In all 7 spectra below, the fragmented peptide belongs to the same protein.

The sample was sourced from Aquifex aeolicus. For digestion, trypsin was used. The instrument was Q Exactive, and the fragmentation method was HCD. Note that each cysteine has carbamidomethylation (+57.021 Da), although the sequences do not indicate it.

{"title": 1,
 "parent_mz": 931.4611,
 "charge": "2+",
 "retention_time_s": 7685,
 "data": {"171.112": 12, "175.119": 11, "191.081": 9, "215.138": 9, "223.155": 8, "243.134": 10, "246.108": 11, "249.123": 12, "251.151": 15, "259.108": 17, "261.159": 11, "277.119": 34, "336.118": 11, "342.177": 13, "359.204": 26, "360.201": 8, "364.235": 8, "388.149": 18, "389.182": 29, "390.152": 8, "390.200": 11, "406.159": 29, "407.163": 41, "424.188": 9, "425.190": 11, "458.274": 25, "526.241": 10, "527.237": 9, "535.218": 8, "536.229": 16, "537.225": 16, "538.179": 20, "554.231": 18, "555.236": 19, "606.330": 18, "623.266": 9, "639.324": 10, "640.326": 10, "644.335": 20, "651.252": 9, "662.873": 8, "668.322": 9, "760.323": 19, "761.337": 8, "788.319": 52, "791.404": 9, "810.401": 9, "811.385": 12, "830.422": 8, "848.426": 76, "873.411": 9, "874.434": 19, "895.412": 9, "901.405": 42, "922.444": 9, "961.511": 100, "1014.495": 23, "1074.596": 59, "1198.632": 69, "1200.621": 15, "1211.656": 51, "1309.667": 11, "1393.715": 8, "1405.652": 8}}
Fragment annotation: 175.119 [y1], 359.204 [y3], 458.274 [y4], 644.335 [y6], 791.404 [y7], 848.426 [y8], 961.511 [y9], 1074.596 [y10], 1211.656 [y11], 606.330 [y11++], 662.873 [y12++], 830.422 [y15++], 538.179 [b5], 788.319 [b7], 901.405 [b8], 1014.495 [b9], 342.177 [y3-NH3], 760.323 [a7], 873.411 [a8], 922.444 [precursor-H2O++], 171.112 [IG internal], 223.155 [IH-CO internal], 251.151 [IH internal], 336.118 [YGD internal], 364.235 [IHI internal]
Match: DSYGDIHIIGFGEVPSR
P(correct): 0.99

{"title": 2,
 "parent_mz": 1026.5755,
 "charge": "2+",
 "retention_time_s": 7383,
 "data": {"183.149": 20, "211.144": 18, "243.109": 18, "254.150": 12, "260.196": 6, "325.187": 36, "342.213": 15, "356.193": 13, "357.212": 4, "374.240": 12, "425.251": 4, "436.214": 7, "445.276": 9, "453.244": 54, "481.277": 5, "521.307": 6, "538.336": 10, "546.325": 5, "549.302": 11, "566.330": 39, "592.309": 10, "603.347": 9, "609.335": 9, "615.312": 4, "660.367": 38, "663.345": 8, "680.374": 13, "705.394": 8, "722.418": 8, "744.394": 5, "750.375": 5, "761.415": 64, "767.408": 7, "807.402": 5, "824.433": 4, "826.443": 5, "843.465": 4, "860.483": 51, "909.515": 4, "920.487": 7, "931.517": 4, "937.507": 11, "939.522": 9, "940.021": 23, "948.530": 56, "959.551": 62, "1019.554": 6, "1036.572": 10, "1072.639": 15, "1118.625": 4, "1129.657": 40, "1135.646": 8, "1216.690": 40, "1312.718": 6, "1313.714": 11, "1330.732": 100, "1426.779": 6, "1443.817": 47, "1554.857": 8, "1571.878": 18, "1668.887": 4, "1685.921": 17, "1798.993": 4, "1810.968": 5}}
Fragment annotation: 260.196 [y2], 374.240 [y3], 445.276 [y4], 546.325 [y5], 603.347 [y6], 660.367 [y7], 761.415 [y8], 860.483 [y9], 959.551 [y10], 1072.639 [y11], 1129.657 [y12], 1216.690 [y13], 1330.732 [y14], 1443.817 [y15], 1571.878 [y16], 1685.921 [y17], 843.465 [y17++], 1798.993 [y18], 948.530 [y19++], 254.150 [b3], 481.277 [b5], 609.335 [b6], 722.418 [b7], 357.212 [y3-NH3], 744.394 [y8-NH3], 1312.718 [y14-H2O], 1313.714 [y14-NH3], 1426.779 [y15-NH3], 1554.857 [y16-NH3], 1668.887 [y17-NH3], 939.522 [y19-H2O++], 940.021 [y19-NH3++], 592.309 [b6-NH3], 705.394 [b7-NH3], 183.149 [PL-CO internal], 211.144 [PL internal], 243.109 [NQ internal], 325.187 [PLN internal], 356.193 [LNQ internal], 453.244 [PLNQ internal], 566.330 [PLNQI internal], 680.374 [PLNQIN internal]
Match: GVPLNQINSGIVVTGGTANLK
P(correct): 0.99

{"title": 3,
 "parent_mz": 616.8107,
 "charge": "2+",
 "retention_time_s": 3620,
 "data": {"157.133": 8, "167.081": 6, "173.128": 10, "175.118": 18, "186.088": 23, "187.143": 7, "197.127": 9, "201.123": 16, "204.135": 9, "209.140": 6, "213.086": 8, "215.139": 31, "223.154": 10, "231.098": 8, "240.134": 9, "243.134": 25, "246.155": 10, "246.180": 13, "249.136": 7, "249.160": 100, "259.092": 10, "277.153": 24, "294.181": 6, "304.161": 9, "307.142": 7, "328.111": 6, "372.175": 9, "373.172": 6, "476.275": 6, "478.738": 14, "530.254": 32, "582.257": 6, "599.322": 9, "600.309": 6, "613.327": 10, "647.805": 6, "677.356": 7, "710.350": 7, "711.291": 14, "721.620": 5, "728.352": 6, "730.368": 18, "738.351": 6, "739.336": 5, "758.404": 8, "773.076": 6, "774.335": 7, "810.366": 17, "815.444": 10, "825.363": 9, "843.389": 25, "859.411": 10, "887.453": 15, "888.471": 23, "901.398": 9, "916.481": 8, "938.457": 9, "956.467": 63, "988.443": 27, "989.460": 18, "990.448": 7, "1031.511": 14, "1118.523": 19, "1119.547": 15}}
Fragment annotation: 246.180 [y2], 476.275 [y4], 613.327 [y5], 728.352 [y6], 843.389 [y7], 956.467 [y8], 478.738 [y8++], 277.153 [b2], 710.350 [y6-H2O], 825.363 [y7-H2O], 938.457 [y8-H2O], 739.336 [b6-H2O], 249.160 [a2]
Match: YILDDHTEVK
P(correct): 0.99

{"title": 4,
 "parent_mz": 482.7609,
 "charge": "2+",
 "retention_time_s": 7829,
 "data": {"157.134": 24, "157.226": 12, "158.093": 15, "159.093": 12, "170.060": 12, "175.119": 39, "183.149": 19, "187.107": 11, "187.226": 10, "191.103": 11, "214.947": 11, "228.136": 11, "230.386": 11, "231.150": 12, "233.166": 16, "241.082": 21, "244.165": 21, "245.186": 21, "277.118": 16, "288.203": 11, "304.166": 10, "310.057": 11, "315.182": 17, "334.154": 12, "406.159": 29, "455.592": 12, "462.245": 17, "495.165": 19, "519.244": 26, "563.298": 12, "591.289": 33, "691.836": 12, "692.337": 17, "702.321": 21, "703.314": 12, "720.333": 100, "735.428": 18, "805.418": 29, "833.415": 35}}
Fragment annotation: 245.186 [y2], 315.182 [b2], 462.245 [b3], 591.289 [b4], 720.333 [b5], 833.415 [b6], 702.321 [b5-H2O], 703.314 [b5-NH3], 563.298 [a4], 692.337 [a5], 805.418 [a6], 406.159 [FEE internal], 519.244 [FEEL internal], 159.093 [immonium W]
Match: KWFEELL
P(correct): 0.99

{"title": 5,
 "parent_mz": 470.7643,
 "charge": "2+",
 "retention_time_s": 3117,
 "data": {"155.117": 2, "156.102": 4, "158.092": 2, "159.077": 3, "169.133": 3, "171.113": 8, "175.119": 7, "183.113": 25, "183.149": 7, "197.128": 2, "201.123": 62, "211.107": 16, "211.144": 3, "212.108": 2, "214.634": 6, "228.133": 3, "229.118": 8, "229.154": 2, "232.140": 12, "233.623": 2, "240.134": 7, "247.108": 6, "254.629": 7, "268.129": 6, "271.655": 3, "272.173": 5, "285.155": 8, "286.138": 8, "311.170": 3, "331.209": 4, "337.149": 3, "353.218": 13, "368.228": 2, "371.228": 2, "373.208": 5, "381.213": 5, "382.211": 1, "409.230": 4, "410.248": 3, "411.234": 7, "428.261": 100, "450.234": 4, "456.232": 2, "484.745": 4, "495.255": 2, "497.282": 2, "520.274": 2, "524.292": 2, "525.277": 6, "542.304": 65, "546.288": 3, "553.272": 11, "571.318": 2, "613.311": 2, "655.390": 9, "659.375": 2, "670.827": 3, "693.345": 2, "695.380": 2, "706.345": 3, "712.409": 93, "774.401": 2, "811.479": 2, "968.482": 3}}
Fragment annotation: 175.119 [y1], 232.140 [y2], 331.209 [y3], 428.261 [y4], 214.634 [y4++], 542.304 [y5], 271.655 [y5++], 655.390 [y6], 712.409 [y7], 811.479 [y8], 229.118 [b2], 286.138 [b3], 158.092 [y1-NH3], 410.248 [y4-H2O], 411.234 [y4-NH3], 525.277 [y5-NH3], 695.380 [y7-NH3], 211.107 [b2-H2O], 268.129 [b3-H2O], 381.213 [b4-H2O], 495.255 [b5-H2O], 201.123 [a2], 169.133 [PV-CO internal], 171.113 [GL internal], 197.128 [PV internal], 228.133 [LN internal], 285.155 [GLN internal], 311.170 [NPV internal], 382.211 [GLNP internal]
Match: EVGLNPVGR
P(correct): 0.99

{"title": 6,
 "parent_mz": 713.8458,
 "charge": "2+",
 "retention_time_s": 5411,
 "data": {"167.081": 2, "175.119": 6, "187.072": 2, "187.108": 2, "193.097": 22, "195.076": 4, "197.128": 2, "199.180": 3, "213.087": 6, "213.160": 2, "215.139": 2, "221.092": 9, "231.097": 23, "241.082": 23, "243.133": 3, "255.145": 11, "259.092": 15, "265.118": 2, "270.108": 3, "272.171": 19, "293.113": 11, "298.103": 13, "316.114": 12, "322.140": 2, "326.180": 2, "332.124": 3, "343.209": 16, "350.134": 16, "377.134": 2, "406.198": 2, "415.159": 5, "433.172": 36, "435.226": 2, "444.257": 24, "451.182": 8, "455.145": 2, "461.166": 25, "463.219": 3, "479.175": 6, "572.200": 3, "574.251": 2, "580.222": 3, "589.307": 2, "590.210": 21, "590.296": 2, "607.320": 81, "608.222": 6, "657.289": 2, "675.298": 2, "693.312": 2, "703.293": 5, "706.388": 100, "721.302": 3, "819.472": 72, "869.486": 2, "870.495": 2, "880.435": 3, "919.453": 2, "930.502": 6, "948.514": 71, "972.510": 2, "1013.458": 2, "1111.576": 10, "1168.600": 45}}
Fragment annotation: 175.119 [y1], 272.171 [y2], 343.209 [y3], 444.257 [y4], 607.320 [y5], 706.388 [y6], 819.472 [y7], 948.514 [y8], 1111.576 [y9], 1168.600 [y10], 259.092 [b2], 316.114 [b3], 479.175 [b4], 608.222 [b5], 721.302 [b6], 255.145 [y2-NH3], 326.180 [y3-NH3], 589.307 [y5-H2O], 590.296 [y5-NH3], 930.502 [y8-H2O], 241.082 [b2-H2O], 298.103 [b3-H2O], 461.166 [b4-H2O], 590.210 [b5-H2O], 703.293 [b6-H2O], 231.097 [a2], 451.182 [a4], 580.222 [a5], 693.312 [a6], 187.072 [EG internal], 193.097 [GY-CO internal], 213.160 [IV internal], 215.139 [EI-CO internal], 221.092 [GY internal], 243.133 [EI internal], 265.118 [YT internal], 293.113 [YE internal], 332.124 [EGY-H2O internal], 350.134 [EGY internal], 406.198 [YEI internal], 435.226 [VYTA internal], 463.219 [GYEI internal]
Match: EEGYEIVYTAPR
P(correct): 0.99

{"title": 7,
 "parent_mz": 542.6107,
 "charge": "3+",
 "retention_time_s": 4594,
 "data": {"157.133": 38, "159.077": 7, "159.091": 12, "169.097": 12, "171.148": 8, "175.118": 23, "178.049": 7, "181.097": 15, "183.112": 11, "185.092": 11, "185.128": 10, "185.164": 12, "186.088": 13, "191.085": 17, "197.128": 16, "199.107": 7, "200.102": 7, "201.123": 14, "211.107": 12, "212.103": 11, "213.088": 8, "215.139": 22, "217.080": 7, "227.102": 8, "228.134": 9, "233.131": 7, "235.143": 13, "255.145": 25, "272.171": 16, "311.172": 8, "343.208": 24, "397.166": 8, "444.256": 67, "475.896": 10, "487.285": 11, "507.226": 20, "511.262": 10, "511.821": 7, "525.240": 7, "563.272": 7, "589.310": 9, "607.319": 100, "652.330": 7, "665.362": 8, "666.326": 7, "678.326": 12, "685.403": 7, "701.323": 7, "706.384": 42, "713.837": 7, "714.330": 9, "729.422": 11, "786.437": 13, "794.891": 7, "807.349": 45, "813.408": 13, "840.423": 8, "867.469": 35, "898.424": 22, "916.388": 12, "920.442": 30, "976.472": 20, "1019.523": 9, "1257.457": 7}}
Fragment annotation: 175.118 [y1], 272.171 [y2], 343.208 [y3], 444.256 [y4], 607.319 [y5], 706.384 [y6], 713.837 [y12++], 807.349 [b7], 920.442 [b8], 255.145 [y2-NH3], 589.310 [y5-H2O], 183.112 [b2-NH3], 311.172 [b3-H2O], 813.408 [precursor++], 169.097 [AP internal]
Match: AKEEGYEIVYTAPR
P(correct): 0.99

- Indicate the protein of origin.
  Cell division protein FtsA (ftsA, O66808).

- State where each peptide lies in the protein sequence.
  DSYGDIHIIGFGEVPSR (22-38), AKEEGYEIVYTAPR (121-134), EEGYEIVYTAPR (123-134), YILDDHTEVK (136-145), EVGLNPVGR (178-186), GVPLNQINSGIVVTGGTANLK (317-337), KWFEELL (410-416).

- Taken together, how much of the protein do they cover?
  Covered: 78 of 416 residues = 19%.